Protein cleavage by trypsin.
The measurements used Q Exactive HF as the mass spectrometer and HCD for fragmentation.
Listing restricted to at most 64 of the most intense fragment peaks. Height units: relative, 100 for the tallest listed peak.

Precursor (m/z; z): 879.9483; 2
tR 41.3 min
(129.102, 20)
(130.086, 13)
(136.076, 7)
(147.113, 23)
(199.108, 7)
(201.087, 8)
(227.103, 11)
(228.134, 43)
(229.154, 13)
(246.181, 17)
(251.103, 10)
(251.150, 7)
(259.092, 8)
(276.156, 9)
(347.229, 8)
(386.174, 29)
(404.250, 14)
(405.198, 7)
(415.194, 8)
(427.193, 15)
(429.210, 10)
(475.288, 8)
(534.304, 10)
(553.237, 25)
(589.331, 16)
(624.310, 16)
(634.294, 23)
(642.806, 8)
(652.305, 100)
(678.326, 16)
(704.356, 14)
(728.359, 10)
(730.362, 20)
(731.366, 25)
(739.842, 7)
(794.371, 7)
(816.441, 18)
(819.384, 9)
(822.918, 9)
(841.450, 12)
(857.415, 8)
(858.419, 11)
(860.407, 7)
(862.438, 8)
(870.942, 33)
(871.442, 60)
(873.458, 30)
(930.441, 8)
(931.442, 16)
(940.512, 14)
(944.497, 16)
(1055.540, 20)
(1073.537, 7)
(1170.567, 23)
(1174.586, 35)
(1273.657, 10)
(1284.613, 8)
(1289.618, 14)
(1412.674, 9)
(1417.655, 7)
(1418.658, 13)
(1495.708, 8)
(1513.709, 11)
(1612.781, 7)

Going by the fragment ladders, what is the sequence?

A precursor at m/z 879.9483 with charge 2+ means a neutral mass of 1757.882 Da.

Reading the y ions from the C-terminus, with water plus a proton (19.018) as the start:
y1 147.113: +128.095 = K
y2 246.181: +99.068 = V
y3 347.229: +101.048 = T
y4 404.250: +57.021 = G
y5 475.288: +71.038 = A
y6 589.331: +114.043 = N
y7 704.356: +115.025 = D
y8 819.384: +115.028 = D
y? 1289.618: +470.234 = a gap, not read here
Spacing between the final y ion and MH+: 469.27 = a gap, not read here

The b ions, taken from the N-terminus, build up from a proton (1.007):
b2 201.087: +200.080 = a gap that may be A + E (this step gives no order)
b? 728.359: +527.272 = a gap, not read here
b? 841.450: +113.091 = L/I
b? 940.512: +99.062 = V
b? 1055.540: +115.028 = D
b? 1170.567: +115.027 = D
b? 1284.613: +114.046 = N
b? 1412.674: +128.061 = a gap that may be Q, or A + G (this step gives no order)
b? 1513.709: +101.035 = T
b? 1612.781: +99.072 = V
Step from the last b ion to MH+ less water: 128.10 = K

Joining the ladders at b 201.087 and y 1289.618: 269.19 = a gap that may be L/I + R (this step gives no order)
Joining the ladders at b 728.359 and y 1289.618: 258.08 = a mass that would fit E + E

What the steps support is [gap 200.080][gap 269.19][gap 258.08]LVDDNAGTVK; they leave the rest open. Each L may be isoleucine.

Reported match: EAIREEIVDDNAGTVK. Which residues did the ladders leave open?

200.080 Da is EA, whose residues add up to 200.080.
269.19 Da is IR, whose residues add up to 269.185.
258.08 Da is EE, whose residues add up to 258.085.
Whole peptide: calculated 1757.880 Da, measured 1757.882.

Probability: 99%
Peaks accounted for: 147.113 [y1]; 246.181 [y2]; 347.229 [y3]; 404.250 [y4]; 475.288 [y5]; 589.331 [y6]; 704.356 [y7]; 819.384 [y8]; 1289.618 [y12]; 201.087 [b2]; 728.359 [b6]; 841.450 [b7]; 940.512 [b8]; 1055.540 [b9]; 1170.567 [b10]; 1284.613 [b11]; 642.806 [b11++]; 678.326 [b12++]; 1412.674 [b13]; 1513.709 [b14]; 1612.781 [b15]; 129.102 [y1-H2O]; 130.086 [y1-NH3]; 229.154 [y2-NH3]; 634.294 [b11-NH3++]; 1495.708 [b14-H2O]; 870.942 [prec-H2O++]; 871.442 [prec-NH3++]; 259.092 [int EE]; 415.194 [int REE]